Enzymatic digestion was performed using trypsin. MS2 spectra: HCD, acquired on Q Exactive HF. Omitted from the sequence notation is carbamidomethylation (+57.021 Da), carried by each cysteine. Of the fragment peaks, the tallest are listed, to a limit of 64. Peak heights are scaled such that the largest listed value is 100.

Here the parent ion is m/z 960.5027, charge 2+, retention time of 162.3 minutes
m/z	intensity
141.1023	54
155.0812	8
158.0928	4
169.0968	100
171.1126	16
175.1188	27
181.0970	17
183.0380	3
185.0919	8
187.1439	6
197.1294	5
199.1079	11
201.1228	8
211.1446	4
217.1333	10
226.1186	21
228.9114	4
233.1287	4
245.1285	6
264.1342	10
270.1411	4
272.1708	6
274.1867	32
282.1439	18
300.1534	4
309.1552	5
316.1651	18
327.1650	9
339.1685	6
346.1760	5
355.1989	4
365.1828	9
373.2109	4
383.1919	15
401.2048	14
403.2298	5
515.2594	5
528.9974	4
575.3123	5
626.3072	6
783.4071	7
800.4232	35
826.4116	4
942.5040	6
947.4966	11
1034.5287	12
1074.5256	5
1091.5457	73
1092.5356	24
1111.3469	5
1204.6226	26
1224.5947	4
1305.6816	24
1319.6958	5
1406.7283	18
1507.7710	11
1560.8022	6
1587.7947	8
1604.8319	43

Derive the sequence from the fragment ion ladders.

The precursor at m/z 960.5027 with charge 2+ has a neutral mass of 1918.991 Da.

y ladder, read from the C-terminal end, beginning with water plus a proton (19.018):
y1 175.1188: +156.1010 = R
y2 274.1867: +99.0679 = V
y3 403.2298: +129.0431 = E
y5 575.3123: +172.0825 = a gap (could be A + T, in either order)
y7 800.4232: +225.1109 = a gap (could be P + Q, in either order)
y8 947.4966: +147.0734 = F
y9 1034.5287: +87.0321 = S
y10 1091.5457: +57.0170 = G
y11 1204.6226: +113.0769 = L/I
y12 1305.6816: +101.0590 = T
y13 1406.7283: +101.0467 = T
y14 1507.7710: +101.0427 = T
y15 1604.8319: +97.0609 = P
Between the last y ion and the whole peptide (MH+): 315.17 = an unread stretch

b ions in order from the N-terminus, measured from a proton (1.007):
b2 169.0968: +168.0895 = a gap (could be A + P, in either order)
b3 316.1651: +147.0683 = F

So far the sequence reads (168.0895 Da)FPTTTLGSF(225.1109 Da)(172.0825 Da)EVR, with masses in place of the unread parts. Mass does not tell L from I, so L stands for either.

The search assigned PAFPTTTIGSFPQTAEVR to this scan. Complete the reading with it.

168.0895 = PA (calculated 168.090)
225.1109 = PQ (calculated 225.111)
172.0825 = TA (calculated 172.085)
Its calculated mass is 1918.979 Da, and the precursor gives 1918.991.

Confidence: very high
Assigned peaks:
* 175.1188 = y1
* 274.1867 = y2
* 403.2298 = y3
* 575.3123 = y5
* 800.4232 = y7
* 947.4966 = y8
* 1034.5287 = y9
* 1091.5457 = y10
* 1204.6226 = y11
* 1305.6816 = y12
* 1406.7283 = y13
* 1507.7710 = y14
* 1604.8319 = y15
* 169.0968 = b2
* 316.1651 = b3
* 158.0928 = y1-17
* 783.4071 = y7-17
* 1074.5256 = y10-17
* 1587.7947 = y15-17
* 141.1023 = a2
* 171.1126 = int(IG)
* 181.0970 = int(PT-18)
* 199.1079 = int(PT)
* 217.1333 = int(FP-28)
* 226.1186 = int(PQ)
* 245.1285 = int(FP)
* 282.1439 = int(PTT-18)
* 300.1534 = int(PTT)
* 309.1552 = int(PQT-18)
* 327.1650 = int(PQT)
* 346.1760 = int(FPT)
* 401.2048 = int(PTTT)